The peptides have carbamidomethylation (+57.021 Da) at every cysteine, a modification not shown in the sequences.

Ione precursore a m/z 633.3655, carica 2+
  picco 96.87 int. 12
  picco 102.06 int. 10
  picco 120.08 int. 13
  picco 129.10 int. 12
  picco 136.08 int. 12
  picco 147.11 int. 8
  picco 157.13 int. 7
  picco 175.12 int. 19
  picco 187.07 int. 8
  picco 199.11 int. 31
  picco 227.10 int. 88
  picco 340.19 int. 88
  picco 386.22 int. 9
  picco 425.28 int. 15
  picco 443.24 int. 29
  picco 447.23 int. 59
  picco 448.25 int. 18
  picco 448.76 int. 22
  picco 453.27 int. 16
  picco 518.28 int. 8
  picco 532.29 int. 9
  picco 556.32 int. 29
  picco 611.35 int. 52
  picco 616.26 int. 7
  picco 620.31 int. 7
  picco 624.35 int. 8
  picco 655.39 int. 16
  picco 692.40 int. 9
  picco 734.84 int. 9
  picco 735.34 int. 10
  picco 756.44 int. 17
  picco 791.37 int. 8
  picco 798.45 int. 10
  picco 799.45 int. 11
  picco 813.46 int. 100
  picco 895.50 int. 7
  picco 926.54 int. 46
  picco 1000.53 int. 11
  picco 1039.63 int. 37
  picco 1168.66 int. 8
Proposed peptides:
1. PELIGTVIGPGGR, 99%
PTMs: none
Calculated mass: 1264.7139 Da
Precursor mass error: +2.0 ppm
Matched intensity: 63%
Backbone bonds with an ion: 10 of 12
Observed mass: 1264.716 Da
Residues the ladder does not order: P10-G12
Ion assignments: {"y1 +R": 175.12, "y4 +PGG": 386.22, "y5 +G": 443.24, "y6 +I": 556.32, "y7 +V": 655.39, "y8 +T": 756.44, "y9 +G": 813.46, "y10 +I": 926.54, "y11 +L": 1039.63, "y12 +E": 1168.66, "b2 +PE": 227.10, "b3 +L": 340.19, "b4 +I": 453.27, "b7-H2O": 692.40, "a2": 199.11, "a4": 425.28, "imm E": 102.06}

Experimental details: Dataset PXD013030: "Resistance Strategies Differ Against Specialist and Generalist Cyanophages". Sample details: organism: Synechococcus; treatment: cyanophage infection. Proteolytic enzyme: trypsin. Data were collected with HCD fragmentation on Q Exactive.